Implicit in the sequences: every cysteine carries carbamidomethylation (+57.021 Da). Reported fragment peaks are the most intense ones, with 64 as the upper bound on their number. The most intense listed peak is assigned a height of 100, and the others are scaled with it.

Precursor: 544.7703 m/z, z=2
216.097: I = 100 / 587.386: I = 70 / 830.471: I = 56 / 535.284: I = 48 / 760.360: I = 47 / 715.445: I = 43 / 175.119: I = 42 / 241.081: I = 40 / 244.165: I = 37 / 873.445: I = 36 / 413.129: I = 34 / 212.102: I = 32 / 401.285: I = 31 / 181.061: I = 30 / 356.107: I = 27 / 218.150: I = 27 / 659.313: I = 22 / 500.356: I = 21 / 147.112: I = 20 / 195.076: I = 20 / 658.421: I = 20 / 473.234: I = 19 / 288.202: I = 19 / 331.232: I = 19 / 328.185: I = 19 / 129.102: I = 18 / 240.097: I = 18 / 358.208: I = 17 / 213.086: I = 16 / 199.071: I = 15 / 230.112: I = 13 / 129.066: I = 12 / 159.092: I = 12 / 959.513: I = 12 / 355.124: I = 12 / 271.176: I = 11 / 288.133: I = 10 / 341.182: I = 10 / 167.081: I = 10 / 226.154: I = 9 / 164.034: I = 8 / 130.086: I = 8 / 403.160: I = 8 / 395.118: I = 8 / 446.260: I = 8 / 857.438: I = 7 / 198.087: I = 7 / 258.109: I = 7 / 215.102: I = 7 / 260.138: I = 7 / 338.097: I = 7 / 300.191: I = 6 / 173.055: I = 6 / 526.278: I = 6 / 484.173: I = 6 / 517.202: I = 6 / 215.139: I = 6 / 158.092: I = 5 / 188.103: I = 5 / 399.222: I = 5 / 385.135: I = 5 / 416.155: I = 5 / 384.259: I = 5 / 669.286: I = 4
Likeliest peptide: SQITWDNPK (0.99)
Mods: none
Elemental formula: C48H73N13O16
Theoretical neutral mass: 1087.5298 Da
Precursor mass error: -3.5 ppm
Explained intensity: 33%
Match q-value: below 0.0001
Source protein: Cytoplasmic dynein 2 heavy chain 1 (Dync2h1, Q45VK7)
Position in protein: 661-669
Species: Mus musculus
Observed mass: 1087.526 Da
Residues the ladder does not order: S1-Q2
Peak identities:
216.097: I = 100 <b2> / 587.386: I = 70 <none> / 830.471: I = 56 <none> / 535.284: I = 48 <none> / 760.360: I = 47 <y6> / 715.445: I = 43 <none> / 175.119: I = 42 <none> / 241.081: I = 40 <none> / 244.165: I = 37 <y2> / 873.445: I = 36 <y7> / 413.129: I = 34 <none> / 212.102: I = 32 <none> / 401.285: I = 31 <none> / 181.061: I = 30 <none> / 356.107: I = 27 <none> / 218.150: I = 27 <none> / 659.313: I = 22 <y5> / 500.356: I = 21 <none> / 147.112: I = 20 <y1> / 195.076: I = 20 <none> / 658.421: I = 20 <none> / 473.234: I = 19 <y4> / 288.202: I = 19 <none> / 331.232: I = 19 <none> / 328.185: I = 19 <none> / 129.102: I = 18 <y1-H2O> / 240.097: I = 18 <none> / 358.208: I = 17 <y3> / 213.086: I = 16 <none> / 199.071: I = 15 <b2-NH3> / 230.112: I = 13 <none> / 129.066: I = 12 <none> / 159.092: I = 12 <immonium W> / 959.513: I = 12 <none> / 355.124: I = 12 <none> / 271.176: I = 11 <none> / 288.133: I = 10 <none> / 341.182: I = 10 <y3-NH3> / 167.081: I = 10 <none> / 226.154: I = 9 <y2-H2O> / 164.034: I = 8 <none> / 130.086: I = 8 <y1-NH3> / 403.160: I = 8 <internal-TWD> / 395.118: I = 8 <none> / 446.260: I = 8 <none> / 857.438: I = 7 <none> / 198.087: I = 7 <b2-H2O> / 258.109: I = 7 <none> / 215.102: I = 7 <none> / 260.138: I = 7 <none> / 338.097: I = 7 <none> / 300.191: I = 6 <none> / 173.055: I = 6 <none> / 526.278: I = 6 <none> / 484.173: I = 6 <none> / 517.202: I = 6 <internal-TWDN> / 215.139: I = 6 <none> / 158.092: I = 5 <none> / 188.103: I = 5 <a2> / 399.222: I = 5 <none> / 385.135: I = 5 <none> / 416.155: I = 5 <internal-WDN> / 384.259: I = 5 <none> / 669.286: I = 4 <none>

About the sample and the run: Sample source (organism): Mus musculus. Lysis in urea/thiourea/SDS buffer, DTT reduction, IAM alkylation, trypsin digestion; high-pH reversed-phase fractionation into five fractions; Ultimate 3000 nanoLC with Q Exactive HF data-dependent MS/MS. The sample: material: male germ cells; time: round spermatids; fraction: fraction 1. Cleaved with trypsin. Run on Q Exactive HF, fragmented with HCD.